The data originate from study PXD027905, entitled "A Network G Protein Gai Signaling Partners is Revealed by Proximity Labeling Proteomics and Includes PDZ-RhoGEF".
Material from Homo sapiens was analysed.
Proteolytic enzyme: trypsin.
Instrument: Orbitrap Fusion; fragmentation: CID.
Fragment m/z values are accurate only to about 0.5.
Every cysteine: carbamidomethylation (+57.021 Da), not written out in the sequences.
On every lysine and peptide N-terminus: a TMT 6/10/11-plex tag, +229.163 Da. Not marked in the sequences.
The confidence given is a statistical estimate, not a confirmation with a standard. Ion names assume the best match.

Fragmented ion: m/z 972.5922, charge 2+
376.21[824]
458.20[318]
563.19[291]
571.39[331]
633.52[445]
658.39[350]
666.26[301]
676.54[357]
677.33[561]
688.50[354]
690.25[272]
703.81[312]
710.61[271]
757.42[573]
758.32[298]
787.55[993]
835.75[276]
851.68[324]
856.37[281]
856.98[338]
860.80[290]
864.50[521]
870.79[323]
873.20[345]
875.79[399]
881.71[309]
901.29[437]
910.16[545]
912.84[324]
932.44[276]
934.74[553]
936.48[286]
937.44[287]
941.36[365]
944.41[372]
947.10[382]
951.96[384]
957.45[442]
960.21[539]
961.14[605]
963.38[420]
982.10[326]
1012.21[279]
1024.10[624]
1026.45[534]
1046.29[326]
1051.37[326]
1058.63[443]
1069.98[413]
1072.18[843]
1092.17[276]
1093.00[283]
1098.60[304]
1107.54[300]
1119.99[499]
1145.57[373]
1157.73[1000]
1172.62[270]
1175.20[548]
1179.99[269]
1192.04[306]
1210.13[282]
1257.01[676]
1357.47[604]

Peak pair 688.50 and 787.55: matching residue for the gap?
The distance between the peaks is 99.05, which fits the residue mass of valine (V), 99.07.

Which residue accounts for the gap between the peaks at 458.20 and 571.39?
The distance between the peaks is 113.19, which fits the residue mass of leucine or isoleucine (L/I), 113.08.

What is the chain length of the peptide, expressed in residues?
It contains 15 residues.

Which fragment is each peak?
376.21 -> y(1) +K | 688.50 -> y(5) | 787.55 -> y(6) +V | 957.45 -> y(8) +AV | 458.20 -> b(2) +LD | 571.39 -> b(3) +L | 658.39 -> b(4) +S | 757.42 -> b(5) +V | 1058.63 -> b(8) +TEA | 1157.73 -> b(9) +V | 963.38 -> precursor-H2O++ | 758.32 -> b(5) isotope

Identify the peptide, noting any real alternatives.
LDLSVTEAVVAGIAK (0.99)